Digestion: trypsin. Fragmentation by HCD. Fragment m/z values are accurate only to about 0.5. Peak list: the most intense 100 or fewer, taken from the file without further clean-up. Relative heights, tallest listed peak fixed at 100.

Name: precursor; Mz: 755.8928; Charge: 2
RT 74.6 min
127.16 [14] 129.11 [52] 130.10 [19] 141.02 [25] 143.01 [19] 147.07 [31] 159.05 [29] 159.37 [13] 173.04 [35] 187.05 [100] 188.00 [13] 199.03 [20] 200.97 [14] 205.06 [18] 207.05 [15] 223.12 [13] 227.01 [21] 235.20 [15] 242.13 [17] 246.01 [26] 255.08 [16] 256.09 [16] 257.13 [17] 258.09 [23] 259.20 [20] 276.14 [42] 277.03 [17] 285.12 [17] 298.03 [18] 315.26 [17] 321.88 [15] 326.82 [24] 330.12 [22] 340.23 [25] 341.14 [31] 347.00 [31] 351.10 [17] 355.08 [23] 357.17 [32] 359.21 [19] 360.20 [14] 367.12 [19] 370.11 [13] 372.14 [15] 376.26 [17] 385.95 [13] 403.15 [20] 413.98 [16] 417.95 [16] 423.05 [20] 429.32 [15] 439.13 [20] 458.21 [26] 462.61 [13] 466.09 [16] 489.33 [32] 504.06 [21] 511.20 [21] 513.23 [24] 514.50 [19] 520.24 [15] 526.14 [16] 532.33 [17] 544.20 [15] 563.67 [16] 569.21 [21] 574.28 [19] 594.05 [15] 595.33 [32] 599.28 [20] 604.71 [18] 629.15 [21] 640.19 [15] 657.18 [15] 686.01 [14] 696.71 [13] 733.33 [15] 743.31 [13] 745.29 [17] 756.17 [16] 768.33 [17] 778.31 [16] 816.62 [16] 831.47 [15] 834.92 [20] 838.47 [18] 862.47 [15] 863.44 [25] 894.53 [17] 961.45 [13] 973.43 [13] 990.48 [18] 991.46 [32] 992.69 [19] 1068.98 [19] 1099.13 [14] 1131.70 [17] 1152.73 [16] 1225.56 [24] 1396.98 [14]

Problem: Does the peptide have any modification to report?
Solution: No modifications to list.

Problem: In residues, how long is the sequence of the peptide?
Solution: Number of residues: 13.

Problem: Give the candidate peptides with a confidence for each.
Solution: GEVSFEEFQVLVK, 0.99

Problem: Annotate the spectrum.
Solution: 129.11 is y1-18, 147.07 is y1, 159.05 is a2, 187.05 is b2, 246.01 is y2, 258.09 is a3, 341.14 is y3-18, 355.08 is b4-18, 359.21 is y3, 367.12 is y6(2+), 458.21 is y4, 520.24 is b5, 733.33 is y6, 778.31 is b7, 862.47 is y7, 973.43 is y8-18, 991.46 is y8, 1225.56 is y10

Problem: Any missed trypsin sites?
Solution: Count: 0.